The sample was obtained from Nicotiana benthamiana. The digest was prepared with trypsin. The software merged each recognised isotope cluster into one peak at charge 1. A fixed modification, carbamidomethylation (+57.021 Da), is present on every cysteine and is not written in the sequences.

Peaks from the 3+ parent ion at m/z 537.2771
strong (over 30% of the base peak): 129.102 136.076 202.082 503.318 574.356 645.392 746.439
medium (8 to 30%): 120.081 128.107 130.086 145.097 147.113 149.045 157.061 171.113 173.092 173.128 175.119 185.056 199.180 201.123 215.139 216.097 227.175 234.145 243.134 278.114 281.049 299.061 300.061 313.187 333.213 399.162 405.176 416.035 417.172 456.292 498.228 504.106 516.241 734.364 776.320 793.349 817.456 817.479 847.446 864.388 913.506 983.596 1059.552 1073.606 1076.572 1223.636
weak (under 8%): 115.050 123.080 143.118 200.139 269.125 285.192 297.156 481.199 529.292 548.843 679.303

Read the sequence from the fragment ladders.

The neutral mass calculated from the precursor m/z 537.2771 and charge 3+ is 1608.809 Da.

The y-ion series, read from the C-terminus, with a start of 19.018 (water plus a proton):
y1 147.113: +128.095 = K
y2 234.145: +87.032 = S
y3 333.213: +99.068 = V
y5 503.318: +170.105 = a gap that fits A + V, or G + L/I (order open)
y6 574.356: +71.038 = A
y7 645.392: +71.036 = A
y8 746.439: +101.047 = T
y9 817.479: +71.040 = A
The last y ion falls 792.34 short of MH+, which corresponds to a gap that this step does not resolve

b series (read from the N-terminus; start 1.007, a proton):
b2 202.082: +201.075 = a gap that fits N + S (order open)
b4 417.172: +215.090 = a gap that fits N + T, or Q + S (order open)
b5 516.241: +99.069 = V
b6 679.303: +163.062 = Y
b7 793.349: +114.046 = N
b8 864.388: +71.039 = A

Result: <gap 201.075><gap 215.090>VYNATAA<gap 170.105>VSK, incomplete where a mass is shown.

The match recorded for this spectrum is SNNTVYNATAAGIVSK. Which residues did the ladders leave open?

The gap of 201.075 is SN, calculated 201.075.
The gap of 215.090 is NT, calculated 215.091.
The gap of 170.105 is GI, calculated 170.106.
Peptide mass: 1608.811 Da (calculated).

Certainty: high
Fragment assignments:
mz,ion
147.113,y1 +K
234.145,y2 +S
333.213,y3 +V
503.318,y5 +GI
574.356,y6 +A
645.392,y7 +A
746.439,y8 +T
817.479,y9 +A
202.082,b2 +SN
417.172,b4 +NT
516.241,b5 +V
679.303,b6 +Y
793.349,b7 +N
864.388,b8 +A
129.102,y1-H2O
130.086,y1-NH3
215.139,y4-NH3++
913.506,y10-H2O
1076.572,y11-H2O
185.056,b2-NH3
399.162,b4-H2O
498.228,b5-H2O
776.320,b7-NH3
143.118,int GI-CO
145.097,int AT-CO
171.113,int GI
173.092,int AT
173.128,int TV-CO
201.123,int TV
216.097,int NT
278.114,int YN
313.187,int AAGI
136.076,Y immonium